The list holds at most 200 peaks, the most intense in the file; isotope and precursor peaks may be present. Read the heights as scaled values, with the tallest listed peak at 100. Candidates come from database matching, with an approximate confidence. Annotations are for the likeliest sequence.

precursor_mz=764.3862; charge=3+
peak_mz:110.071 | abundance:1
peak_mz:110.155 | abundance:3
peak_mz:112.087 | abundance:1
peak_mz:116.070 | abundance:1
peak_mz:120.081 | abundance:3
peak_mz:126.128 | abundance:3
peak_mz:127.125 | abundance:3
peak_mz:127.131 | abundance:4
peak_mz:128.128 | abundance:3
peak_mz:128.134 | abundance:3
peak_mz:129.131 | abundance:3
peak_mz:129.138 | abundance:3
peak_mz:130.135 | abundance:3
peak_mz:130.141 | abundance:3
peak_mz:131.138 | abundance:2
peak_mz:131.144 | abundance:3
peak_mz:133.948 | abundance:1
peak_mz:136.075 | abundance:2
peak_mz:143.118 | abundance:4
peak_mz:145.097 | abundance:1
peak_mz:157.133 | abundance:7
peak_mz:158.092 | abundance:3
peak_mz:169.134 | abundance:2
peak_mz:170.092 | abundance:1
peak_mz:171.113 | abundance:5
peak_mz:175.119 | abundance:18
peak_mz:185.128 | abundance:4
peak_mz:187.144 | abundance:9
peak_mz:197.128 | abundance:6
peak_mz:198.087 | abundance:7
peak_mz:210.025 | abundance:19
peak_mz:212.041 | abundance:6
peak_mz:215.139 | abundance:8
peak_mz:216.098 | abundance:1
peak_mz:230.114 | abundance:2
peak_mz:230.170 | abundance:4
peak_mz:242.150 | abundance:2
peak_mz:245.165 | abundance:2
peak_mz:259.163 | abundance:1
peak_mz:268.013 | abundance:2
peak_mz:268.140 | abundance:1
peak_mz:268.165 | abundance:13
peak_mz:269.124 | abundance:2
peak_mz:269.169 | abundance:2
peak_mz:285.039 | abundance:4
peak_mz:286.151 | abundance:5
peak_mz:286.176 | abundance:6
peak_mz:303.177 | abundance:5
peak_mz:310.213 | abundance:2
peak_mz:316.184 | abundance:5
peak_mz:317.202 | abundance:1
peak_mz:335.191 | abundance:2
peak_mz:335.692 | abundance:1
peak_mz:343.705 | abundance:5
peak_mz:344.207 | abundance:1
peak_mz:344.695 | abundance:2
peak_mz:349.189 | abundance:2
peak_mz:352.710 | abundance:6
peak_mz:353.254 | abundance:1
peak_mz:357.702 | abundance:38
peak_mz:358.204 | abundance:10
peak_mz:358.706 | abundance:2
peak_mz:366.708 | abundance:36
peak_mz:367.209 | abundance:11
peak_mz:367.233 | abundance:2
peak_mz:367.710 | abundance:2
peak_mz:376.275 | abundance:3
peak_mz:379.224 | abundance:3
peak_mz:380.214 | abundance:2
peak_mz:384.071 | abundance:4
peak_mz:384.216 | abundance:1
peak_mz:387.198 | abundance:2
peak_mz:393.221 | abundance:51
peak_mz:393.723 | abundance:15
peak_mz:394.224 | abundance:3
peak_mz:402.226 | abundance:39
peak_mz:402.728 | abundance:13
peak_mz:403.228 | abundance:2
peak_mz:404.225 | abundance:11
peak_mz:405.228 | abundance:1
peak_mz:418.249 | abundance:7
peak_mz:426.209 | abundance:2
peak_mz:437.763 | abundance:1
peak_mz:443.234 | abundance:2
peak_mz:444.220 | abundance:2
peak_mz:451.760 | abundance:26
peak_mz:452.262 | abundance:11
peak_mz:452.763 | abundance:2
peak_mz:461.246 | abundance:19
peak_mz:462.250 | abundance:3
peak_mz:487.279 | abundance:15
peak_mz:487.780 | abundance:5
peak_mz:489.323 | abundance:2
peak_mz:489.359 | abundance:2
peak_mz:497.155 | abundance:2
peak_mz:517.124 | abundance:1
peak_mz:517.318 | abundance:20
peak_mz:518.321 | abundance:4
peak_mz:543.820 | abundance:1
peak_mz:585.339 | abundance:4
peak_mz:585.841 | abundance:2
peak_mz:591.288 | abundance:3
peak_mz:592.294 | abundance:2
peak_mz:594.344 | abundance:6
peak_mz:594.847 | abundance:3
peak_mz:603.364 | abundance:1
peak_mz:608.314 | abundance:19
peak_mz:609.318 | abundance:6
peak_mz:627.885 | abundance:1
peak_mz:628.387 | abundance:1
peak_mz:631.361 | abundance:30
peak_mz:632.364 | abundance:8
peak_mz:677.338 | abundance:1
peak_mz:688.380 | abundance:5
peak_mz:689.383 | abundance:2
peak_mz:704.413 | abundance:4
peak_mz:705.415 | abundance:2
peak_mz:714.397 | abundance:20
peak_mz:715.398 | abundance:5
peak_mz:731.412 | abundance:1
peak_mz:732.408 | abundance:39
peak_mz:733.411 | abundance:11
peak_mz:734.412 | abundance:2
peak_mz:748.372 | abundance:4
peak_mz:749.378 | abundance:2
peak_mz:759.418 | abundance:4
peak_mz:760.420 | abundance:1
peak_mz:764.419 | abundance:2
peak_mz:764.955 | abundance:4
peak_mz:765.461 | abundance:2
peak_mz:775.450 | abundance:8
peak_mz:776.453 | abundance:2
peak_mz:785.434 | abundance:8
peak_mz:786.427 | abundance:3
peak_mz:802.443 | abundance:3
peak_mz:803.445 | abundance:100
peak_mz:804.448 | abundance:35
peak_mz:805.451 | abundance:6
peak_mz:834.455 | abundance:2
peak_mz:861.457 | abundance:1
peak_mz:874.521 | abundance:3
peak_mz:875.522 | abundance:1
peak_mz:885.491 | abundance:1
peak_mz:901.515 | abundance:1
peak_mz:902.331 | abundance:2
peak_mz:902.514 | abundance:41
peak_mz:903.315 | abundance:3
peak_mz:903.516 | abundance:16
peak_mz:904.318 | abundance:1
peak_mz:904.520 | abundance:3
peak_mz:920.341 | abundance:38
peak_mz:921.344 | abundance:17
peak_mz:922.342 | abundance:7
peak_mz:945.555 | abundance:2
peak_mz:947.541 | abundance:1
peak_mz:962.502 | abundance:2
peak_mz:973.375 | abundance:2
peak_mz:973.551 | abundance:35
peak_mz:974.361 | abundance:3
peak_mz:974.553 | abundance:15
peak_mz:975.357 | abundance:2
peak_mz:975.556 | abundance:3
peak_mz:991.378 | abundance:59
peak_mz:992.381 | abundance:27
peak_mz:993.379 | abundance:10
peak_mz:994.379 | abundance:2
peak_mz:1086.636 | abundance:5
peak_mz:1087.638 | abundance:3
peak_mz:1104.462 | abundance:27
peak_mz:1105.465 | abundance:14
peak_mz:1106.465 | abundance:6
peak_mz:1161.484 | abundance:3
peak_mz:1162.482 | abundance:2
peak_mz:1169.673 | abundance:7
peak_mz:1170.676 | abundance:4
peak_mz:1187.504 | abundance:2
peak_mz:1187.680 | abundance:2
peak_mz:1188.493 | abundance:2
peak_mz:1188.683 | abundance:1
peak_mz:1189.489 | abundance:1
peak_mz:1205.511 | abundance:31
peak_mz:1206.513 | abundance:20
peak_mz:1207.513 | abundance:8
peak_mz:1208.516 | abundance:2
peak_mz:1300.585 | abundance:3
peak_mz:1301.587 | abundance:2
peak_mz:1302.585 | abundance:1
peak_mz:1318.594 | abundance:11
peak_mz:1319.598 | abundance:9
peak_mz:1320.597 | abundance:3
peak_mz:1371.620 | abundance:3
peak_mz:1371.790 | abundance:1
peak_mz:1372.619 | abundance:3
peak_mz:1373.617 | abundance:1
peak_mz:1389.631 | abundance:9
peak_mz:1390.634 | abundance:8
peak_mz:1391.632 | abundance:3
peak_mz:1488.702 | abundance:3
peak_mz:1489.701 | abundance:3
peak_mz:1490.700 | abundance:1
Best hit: none found
Measured neutral mass: 2290.137 Da

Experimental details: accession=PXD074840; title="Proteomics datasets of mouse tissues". Taxonomy: Mus musculus. Sample details: strain: C57BL/6N; sex: male and female mixed in TMT set. Cleavage enzyme: trypsin. Measured on Orbitrap Exploris 240 (HCD).